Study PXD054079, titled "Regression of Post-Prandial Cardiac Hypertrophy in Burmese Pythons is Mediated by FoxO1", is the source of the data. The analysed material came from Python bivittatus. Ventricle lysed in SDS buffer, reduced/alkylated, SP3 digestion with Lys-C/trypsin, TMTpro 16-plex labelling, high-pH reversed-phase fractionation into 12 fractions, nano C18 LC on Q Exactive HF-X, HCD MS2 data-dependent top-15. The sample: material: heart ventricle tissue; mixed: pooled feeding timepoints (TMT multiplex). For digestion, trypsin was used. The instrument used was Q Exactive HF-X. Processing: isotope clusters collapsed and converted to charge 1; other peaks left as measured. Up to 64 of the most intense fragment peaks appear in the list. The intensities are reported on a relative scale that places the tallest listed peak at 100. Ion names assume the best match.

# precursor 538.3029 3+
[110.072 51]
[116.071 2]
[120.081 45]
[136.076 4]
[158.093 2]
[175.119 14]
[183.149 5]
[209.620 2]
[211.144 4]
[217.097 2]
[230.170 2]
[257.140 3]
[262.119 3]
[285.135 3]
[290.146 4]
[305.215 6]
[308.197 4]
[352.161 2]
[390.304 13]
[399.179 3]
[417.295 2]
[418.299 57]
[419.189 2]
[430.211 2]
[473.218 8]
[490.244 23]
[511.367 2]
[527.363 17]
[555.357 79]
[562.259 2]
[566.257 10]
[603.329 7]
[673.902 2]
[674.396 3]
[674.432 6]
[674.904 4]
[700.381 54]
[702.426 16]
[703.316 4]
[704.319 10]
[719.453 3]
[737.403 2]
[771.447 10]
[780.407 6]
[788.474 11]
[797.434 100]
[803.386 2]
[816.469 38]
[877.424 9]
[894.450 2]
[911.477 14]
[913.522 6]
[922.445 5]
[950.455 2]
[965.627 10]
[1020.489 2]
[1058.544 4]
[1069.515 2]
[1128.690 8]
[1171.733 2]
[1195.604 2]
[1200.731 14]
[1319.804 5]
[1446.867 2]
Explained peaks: 175.119 (y1 +R), 490.244 (y4 +PSM), 603.329 (y5 +L), 700.381 (y6 +P), 797.434 (y7 +P), 911.477 (y8 +N), 1058.544 (y9 +F), 1195.604 (y10 +H), 418.299 (b1 +[TMTpro]-I), 555.357 (b2 +H), 702.426 (b3 +F), 816.469 (b4 +N), 913.522 (b5 +P), 158.093 (y1-NH3), 473.218 (y4-NH3), 780.407 (y7-NH3), 894.450 (y8-NH3), 390.304 (a1), 527.363 (a2), 674.432 (a3), 788.474 (a4), 183.149 (int(PL-CO)), 211.144 (int(PL)), 257.140 (int(HF-CO)), 262.119 (int(FN)), 285.135 (int(HF)), 308.197 (int(PPL)), 399.179 (int(HFN)), 110.072 (immonium H), 120.081 (immonium F), 305.215 (tag ion)
Likeliest peptide: [TMTpro]-IHFNPPLPSMR - 99%
Mods: a TMTpro tag on the N-terminus | Molecular formula: C68[13C]7H118N18[15N]2O17S | Monoisotopic mass: 1611.8880 Da | Precursor error: -0.7 ppm | Matched intensity: 81% | Cleavages seen: 8 of 10 | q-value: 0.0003 | Protein: Amine oxidase (LOC103061946, A0A9F2WLM8) | Location: 167-177 | Neutral mass: 1611.887 Da | Order taken from the database: P8-M10